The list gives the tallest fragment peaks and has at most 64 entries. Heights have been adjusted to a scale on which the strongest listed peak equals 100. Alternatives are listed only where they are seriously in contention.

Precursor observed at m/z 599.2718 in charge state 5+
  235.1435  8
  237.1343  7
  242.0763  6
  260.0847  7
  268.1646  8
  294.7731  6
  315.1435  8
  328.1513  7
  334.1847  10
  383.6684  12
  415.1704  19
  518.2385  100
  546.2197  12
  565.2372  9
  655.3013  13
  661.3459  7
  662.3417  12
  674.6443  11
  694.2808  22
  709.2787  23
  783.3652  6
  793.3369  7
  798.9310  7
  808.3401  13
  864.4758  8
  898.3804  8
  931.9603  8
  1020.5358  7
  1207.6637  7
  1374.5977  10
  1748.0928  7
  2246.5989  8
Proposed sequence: NYHMYVYPVHWQFSELDQHPMDR
Assignment confidence: very likely
PTMs: none
Calculated mass: 2991.3221 Da
Precursor error: +0.2 ppm
Explained intensity: 65%
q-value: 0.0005
Protein match: SPARC-like protein 1 (SPARCL1, Q14515)
Neutral mass: 2991.323 Da
Marked peaks: 518.2385 -> y(4) | 709.2787 -> b(5) | 415.1704 -> b(3) | 655.3013 -> y(5) | 808.3401 -> b(6) | 383.6684 -> y(6)-17^2+ | 546.2197 -> b(4) | 674.6443 -> y(16)^3+ | 334.1847 -> int PVH | 1374.5977 -> y(11) | 898.3804 -> y(7) | 315.1435 -> int WQ | 237.1343 -> int VH | 328.1513 -> y(5)^2+ | 783.3652 -> y(6)

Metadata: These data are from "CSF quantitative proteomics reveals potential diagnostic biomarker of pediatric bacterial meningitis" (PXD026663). The analysed material came from Homo sapiens. Sample conditions: material: cerebrospinal fluid. Enzyme used for proteolysis: trypsin. Instrument for these spectra: Q Exactive. Processing: isotope clusters collapsed and converted to charge 1; other peaks left as measured.